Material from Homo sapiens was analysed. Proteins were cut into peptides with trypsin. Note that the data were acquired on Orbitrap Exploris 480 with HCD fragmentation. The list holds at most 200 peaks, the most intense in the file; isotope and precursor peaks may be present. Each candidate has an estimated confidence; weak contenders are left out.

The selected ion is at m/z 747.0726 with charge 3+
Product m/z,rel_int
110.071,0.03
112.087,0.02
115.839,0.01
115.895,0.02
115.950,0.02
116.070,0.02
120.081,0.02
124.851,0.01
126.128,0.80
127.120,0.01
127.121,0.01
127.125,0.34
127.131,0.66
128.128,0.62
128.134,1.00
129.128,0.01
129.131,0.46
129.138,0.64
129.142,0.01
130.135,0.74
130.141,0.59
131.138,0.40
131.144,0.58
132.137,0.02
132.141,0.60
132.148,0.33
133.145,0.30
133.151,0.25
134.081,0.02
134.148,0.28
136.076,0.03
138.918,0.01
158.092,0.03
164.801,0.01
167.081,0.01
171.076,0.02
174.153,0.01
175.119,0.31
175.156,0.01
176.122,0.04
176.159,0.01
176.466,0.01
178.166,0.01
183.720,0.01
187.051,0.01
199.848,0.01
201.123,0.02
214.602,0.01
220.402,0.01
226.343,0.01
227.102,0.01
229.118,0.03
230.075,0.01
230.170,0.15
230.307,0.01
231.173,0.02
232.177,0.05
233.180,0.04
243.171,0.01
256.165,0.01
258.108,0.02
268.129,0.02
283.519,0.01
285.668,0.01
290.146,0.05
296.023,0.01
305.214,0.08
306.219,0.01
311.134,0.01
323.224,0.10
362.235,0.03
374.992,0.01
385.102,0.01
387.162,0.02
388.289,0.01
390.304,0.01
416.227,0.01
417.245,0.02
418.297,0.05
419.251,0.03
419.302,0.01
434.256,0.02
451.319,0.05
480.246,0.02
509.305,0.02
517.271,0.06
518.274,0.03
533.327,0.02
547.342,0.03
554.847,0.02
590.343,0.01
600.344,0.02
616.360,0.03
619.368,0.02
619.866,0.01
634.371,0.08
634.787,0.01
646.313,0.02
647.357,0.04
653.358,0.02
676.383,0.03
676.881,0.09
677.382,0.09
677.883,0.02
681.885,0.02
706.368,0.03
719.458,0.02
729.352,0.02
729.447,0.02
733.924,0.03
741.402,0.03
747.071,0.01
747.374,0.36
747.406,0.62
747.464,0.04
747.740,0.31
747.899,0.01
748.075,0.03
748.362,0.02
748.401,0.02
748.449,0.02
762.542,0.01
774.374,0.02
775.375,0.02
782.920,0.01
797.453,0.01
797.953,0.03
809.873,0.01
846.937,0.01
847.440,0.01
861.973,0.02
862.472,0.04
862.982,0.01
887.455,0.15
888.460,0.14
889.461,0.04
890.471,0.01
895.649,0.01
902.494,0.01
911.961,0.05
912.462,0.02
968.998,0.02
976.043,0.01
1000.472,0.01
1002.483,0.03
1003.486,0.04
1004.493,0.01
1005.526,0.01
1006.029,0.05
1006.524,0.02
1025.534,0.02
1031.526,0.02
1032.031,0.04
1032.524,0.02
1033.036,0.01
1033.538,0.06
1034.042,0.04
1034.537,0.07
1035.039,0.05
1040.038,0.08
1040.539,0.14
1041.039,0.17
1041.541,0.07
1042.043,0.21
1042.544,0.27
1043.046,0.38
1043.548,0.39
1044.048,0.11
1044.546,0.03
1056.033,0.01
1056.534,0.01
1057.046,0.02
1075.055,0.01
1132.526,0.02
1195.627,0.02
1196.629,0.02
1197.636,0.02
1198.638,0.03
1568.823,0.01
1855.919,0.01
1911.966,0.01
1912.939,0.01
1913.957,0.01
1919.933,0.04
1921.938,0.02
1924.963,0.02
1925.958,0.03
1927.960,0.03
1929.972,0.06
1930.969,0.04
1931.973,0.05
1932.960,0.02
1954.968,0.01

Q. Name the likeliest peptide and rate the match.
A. (tmtpro)-LQ(deam)EK(tmtpro)EDLQELNDR
Posterior probability: 99%
Next best: -

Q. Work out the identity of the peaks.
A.
imm. R-NH3: 112.087
tag reporter: 126.128
tag reporter: 127.120
tag reporter: 127.121
tag reporter: 127.125
tag reporter: 127.131
tag reporter: 128.128
tag reporter: 128.134
tag reporter: 129.128
tag reporter: 129.131
tag reporter: 129.138
tag reporter: 129.142
tag reporter: 130.135
tag reporter: 130.141
tag reporter: 131.138
tag reporter: 131.144
tag reporter: 132.137
tag reporter: 132.141
tag reporter: 132.148
tag reporter: 133.145
tag reporter: 133.151
tag reporter: 134.148
y1-NH3: 158.092
y1: 175.119
y1 M+1: 176.122
y2: 290.146
whole tag: 305.214
whole tag M+1: 306.219
y3-NH3: 387.162
a1: 390.304
b1: 418.297
b1 M+1: 419.302
y4: 517.271
y4 M+1: 518.274
b2: 547.342
b4 2+: 554.847
b5 2+: 619.368
b5 2+ M+1: 619.866
y5: 646.313
b3: 676.383
b6 2+: 676.881
internal K(tmtpro)ED: 677.382
parent-NH3 3+: 741.402
parent 3+: 747.071
y6: 774.374
y6 M+1: 775.375
b8 2+: 797.453
y11 2+: 846.937
y11 2+ M+1: 847.440
b9 2+: 861.973
y7: 887.455
y7 M+1: 888.460
y7 M+2: 889.461
y7 M+3: 890.471
y8: 1002.483
y8 M+1: 1003.486
y8 M+2: 1004.493

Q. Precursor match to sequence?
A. The theoretical m/z is 747.0736, which gives an error of -1.3 ppm.

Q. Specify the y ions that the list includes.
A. y1, y2, y4, y5, y6, y7, y8 and y11.

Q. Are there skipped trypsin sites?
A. No cut occurred after K4, so the count is 1.